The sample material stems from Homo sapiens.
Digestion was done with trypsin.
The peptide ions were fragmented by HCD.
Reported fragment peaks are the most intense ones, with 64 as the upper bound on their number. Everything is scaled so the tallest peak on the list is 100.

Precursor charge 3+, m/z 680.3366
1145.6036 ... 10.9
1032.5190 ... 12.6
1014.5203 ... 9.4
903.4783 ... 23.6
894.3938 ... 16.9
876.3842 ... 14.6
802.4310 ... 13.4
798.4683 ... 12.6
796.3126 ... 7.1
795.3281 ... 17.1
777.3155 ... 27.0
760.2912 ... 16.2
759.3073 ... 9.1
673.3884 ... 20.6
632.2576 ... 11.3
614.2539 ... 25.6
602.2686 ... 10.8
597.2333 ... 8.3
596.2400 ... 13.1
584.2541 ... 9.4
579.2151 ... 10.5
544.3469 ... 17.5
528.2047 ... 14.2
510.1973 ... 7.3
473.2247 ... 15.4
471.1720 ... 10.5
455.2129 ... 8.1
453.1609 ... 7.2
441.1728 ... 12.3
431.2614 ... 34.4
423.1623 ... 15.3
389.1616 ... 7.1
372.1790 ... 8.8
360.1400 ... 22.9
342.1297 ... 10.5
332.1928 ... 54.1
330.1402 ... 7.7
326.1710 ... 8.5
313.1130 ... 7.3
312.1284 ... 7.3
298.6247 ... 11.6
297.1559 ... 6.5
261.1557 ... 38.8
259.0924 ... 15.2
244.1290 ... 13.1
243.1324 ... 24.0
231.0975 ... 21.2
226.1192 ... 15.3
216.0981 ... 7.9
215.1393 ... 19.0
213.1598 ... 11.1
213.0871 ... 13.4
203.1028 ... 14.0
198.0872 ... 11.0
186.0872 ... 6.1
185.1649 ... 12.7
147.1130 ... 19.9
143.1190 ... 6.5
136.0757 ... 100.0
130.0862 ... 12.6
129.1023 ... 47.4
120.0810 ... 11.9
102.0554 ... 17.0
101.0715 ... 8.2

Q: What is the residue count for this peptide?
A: Length: 19 residues.

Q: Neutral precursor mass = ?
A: Multiplying (m/z − 1.00728) by 3 gives a neutral mass of 2037.988 Da.

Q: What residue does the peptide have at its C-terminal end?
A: Lysine, K.

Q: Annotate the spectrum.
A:
101.0715 a1
102.0554 imm(E)
129.1023 y1-H2O
130.0862 y1-NH3
136.0757 imm(Y)
147.1130 y1
185.1649 internal-VL-CO
186.0872 b2
198.0872 internal-SQ-H2O
203.1028 internal-Q(deam)T-CO
213.0871 internal-Q(deam)T-H2O
213.1598 internal-VL
215.1393 internal-LQ(deam)-CO
216.0981 internal-SQ
231.0975 internal-Q(deam)T
243.1324 internal-LQ(deam)
244.1290 y2-NH3
259.0924 internal-EE
261.1557 y2
312.1284 b4-H2O
313.1130 b4-NH3
330.1402 b4
332.1928 y3
342.1297 internal-Q(deam)TE-H2O
360.1400 internal-Q(deam)TE
372.1790 internal-EEL
431.2614 y4
441.1728 b5-NH3
473.2247 internal-LQ(deam)TE
528.2047 b6-NH3
544.3469 y5
614.2539 b7-H2O
632.2576 b7
673.3884 y6
777.3155 b8-H2O
795.3281 b8
802.4310 y7
876.3842 b9-H2O
894.3938 b9
903.4783 y8
1032.5190 y9
1145.6036 y10

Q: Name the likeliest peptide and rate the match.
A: QGGSQSSYVLQ(deam)TEELVANK [0.99]

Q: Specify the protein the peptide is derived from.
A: Semenogelin-1 (SEMG1, P04279), residues 187 to 205.

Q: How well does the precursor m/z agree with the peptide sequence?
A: We calculate m/z 680.3358, so the error is +1.2 ppm.

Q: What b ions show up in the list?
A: b2, b4, b7, b8 and b9.